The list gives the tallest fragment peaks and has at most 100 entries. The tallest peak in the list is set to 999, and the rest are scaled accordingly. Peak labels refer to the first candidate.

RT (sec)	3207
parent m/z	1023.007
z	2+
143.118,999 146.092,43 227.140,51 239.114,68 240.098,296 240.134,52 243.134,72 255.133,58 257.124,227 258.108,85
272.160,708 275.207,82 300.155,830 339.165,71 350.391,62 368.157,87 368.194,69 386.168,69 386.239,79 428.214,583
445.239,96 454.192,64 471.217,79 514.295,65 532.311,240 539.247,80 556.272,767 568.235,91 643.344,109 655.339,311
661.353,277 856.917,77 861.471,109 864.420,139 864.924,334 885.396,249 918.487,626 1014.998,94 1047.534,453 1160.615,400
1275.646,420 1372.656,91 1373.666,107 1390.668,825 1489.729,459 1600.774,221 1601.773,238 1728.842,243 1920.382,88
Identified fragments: y2 +KK (275.207), y4 +QE (532.311), y5 +E (661.353), y7 +SL (861.471), y8 +G (918.487), y9 +E (1047.534), y10 +L (1160.615), y11 +D (1275.646), y12 +D (1390.668), y13 +V (1489.729), b2 +[Carbamidomethyl]-LE (300.155), b3 +Q (428.214), b4 +Q (556.272), b5 +V (655.339), b7 +DD (885.396), y3-H2O (386.239), y4-H2O (514.295), y5-H2O (643.344), y12-H2O (1372.656), y14-NH3 (1600.774), y15-NH3 (1728.842), y15-H2O^2+ (864.420), y15-NH3^2+ (864.924), b4-NH3 (539.247), a1 (143.118), a2 (272.160), internal EQ-H2O (240.098), internal LE (243.134), internal QQ (257.124), internal EQ (258.108), internal EQQ-H2O (368.157), internal EQQ (386.168), internal QQVD (471.217), y12-H2O isotope (1373.666), y14-NH3 isotope (1601.773)
Peptide: [Carbamidomethyl]-LEQQVDDLEGSLEQEKK
Probability: 70%
Lower-ranked matches: LE[Carbamidomethyl]QQVDDLEGSLEQEKK [5%]; other [25%]
Same sequence; the site is what is uncertain.
Neutral mass: 2043.999 Da

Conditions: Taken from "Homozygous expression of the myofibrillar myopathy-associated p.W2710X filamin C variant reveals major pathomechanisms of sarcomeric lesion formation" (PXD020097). Sample from Mus musculus. Experimental condition: material: soleus muscle fiber sarcoplasm, laser-microdissected; extract: tryptic digest. Protein digestion was performed with trypsin. Which instrument? Q Exactive.